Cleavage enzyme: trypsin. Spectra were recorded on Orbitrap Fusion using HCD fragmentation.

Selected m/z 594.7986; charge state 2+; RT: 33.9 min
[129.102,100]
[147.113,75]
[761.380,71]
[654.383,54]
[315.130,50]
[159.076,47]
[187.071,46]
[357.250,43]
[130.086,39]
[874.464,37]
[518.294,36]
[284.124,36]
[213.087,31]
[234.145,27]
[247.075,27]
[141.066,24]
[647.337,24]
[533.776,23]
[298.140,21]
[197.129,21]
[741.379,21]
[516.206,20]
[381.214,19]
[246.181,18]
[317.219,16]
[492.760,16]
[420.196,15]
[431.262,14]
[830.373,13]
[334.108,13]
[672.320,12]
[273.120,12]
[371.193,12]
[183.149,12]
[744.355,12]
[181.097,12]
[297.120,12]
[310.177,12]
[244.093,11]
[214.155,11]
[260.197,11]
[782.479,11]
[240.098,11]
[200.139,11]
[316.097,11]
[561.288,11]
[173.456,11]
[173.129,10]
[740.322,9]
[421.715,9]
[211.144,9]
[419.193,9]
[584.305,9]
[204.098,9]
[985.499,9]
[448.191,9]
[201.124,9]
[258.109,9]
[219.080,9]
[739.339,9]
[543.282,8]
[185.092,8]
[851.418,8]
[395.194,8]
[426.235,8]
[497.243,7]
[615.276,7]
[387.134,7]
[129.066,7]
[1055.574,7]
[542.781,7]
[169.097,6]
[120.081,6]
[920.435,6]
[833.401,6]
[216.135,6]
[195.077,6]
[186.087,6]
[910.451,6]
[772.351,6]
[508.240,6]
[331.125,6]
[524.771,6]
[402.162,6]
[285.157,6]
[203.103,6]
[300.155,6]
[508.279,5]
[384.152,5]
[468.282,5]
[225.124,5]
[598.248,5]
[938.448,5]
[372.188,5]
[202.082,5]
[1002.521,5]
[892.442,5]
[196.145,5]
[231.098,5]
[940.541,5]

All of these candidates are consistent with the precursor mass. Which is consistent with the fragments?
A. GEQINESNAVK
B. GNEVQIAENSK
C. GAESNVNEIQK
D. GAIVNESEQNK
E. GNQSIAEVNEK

(A)
Matched b and y ions per candidate: 11 for A, 2 for B, 3 for C, 3 for D and 1 for E.

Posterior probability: 99%
Ion assignments: 147.113 y1; 246.181 y2; 317.219 y3; 431.262 y4; 518.294 y5; 647.337 y6; 761.380 y7; 874.464 y8; 1002.521 y9; 187.071 b2; 315.130 b3; 129.102 y1-H2O; 130.086 y1-NH3; 744.355 y7-NH3; 372.188 y7-H2O^2; 985.499 y9-NH3; 492.760 y9-H2O^2; 297.120 b3-H2O; 740.322 b7-H2O; 159.076 a2; 273.120 int SNA; 285.157 int NAV; 331.125 int NES; 371.193 int EQI; 402.162 int ESNA
Probably mixed in: MDSAKPAEPLK [z=2] - 247.075 b2; 260.197 y2; 334.108 b3; 357.250 y3; 654.383 y6; 782.479 y7; 830.373 b8; 1055.574 y10